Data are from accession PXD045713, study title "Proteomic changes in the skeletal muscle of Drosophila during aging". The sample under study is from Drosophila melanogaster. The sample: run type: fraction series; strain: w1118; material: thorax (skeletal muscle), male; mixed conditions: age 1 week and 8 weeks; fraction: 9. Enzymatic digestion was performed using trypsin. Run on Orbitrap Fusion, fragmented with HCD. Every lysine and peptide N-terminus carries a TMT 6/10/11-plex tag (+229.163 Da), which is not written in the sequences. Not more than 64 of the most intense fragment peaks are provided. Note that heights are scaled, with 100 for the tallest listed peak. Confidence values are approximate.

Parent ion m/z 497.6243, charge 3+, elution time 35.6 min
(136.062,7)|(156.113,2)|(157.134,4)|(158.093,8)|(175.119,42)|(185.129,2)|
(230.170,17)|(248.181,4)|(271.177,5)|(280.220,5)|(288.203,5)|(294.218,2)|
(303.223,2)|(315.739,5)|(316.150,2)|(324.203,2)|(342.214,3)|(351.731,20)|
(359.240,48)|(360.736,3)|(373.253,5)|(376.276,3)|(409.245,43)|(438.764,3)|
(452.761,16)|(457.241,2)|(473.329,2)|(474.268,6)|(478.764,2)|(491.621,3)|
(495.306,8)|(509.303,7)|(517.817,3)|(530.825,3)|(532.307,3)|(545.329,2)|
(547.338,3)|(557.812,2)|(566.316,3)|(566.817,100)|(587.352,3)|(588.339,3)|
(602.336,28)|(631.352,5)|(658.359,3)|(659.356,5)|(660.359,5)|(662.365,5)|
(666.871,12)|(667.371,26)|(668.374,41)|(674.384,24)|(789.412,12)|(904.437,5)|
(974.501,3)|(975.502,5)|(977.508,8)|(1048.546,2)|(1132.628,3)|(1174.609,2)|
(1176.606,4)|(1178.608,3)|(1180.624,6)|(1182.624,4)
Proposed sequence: KDDSIDAIR - high
Modifications: only the fixed ones
Chemical formula: C58[13C]8H113N15[15N]2O21
Cleavages seen: 8 of 8
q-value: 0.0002
Observed mass: 1489.851 Da
Fragment ions:
y(1) 175.12
y(2) 288.20
y(3) 359.24
y(4) 474.27
y(5) 587.35
y(6) 674.38
y(7) 789.41
y(8) 904.44
b(1)++ 294.22
b(2)++ 351.73
b(3)++ 409.25
b(4)++ 452.76
b(5)++ 509.30
b(6) 1132.63
b(6)++ 566.82
b(7)++ 602.34
y(1)-NH3 158.09
y(2)-NH3 271.18
y(3)-NH3 342.21
y(4)-NH3 457.24
b(6)-H2O++ 557.81
parent-H2O+++ 491.62
internal-AI-CO 157.13
internal-AI 185.13
internal-DSI 316.15
whole tag 230.17